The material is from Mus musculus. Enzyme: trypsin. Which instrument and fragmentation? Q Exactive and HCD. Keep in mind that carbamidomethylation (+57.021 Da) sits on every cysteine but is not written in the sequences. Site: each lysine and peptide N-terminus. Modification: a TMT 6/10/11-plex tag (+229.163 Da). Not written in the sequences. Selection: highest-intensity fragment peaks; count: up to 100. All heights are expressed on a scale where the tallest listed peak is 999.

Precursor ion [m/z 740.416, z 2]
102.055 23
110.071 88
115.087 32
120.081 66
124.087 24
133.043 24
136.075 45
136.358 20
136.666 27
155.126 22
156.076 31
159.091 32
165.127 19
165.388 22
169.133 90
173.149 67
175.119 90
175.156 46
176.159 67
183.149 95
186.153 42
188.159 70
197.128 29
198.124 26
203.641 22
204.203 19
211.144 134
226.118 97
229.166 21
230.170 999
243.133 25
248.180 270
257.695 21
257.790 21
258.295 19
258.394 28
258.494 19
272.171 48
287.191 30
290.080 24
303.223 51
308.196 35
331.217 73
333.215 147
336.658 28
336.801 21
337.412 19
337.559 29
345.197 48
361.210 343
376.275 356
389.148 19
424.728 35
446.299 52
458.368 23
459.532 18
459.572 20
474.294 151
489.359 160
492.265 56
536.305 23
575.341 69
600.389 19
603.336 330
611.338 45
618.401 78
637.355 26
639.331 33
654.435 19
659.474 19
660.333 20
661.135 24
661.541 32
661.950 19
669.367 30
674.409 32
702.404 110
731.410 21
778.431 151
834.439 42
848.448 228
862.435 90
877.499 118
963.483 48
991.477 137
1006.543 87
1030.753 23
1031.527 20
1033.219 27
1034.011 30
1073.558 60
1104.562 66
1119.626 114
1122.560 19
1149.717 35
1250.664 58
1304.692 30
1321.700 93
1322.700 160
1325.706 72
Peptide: MLEVCELK [near certain, 99%]
Modified residues: only the fixed ones
Elemental formula: C59[13C]8H116N12[15N]2O18S2
Intensity explained: 52%
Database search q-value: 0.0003
Protein match: Phosphatidylinositol-3-phosphate phosphatase MTMR7 (Mtmr7, Q9Z2C9)
Taxon: Mus musculus
Order not fixed by the main ion series: none
Fragment assignments:
mz,ion
102.06,imm E
133.04,imm C(cam)
230.17,intact tag
333.22,a1
361.21,b1
376.28,y1
389.15,internal-EVC
446.30,a2
474.29,b2
489.36,y2
575.34,a3
600.39,y3-H2O
603.34,b3
618.40,y3
674.41,a4
702.40,b4
731.41,parent-H2O++
778.43,y4
834.44,a5
862.44,b5
877.50,y5
963.48,a6
991.48,b6
1006.54,y6
1104.56,b7
1119.63,y7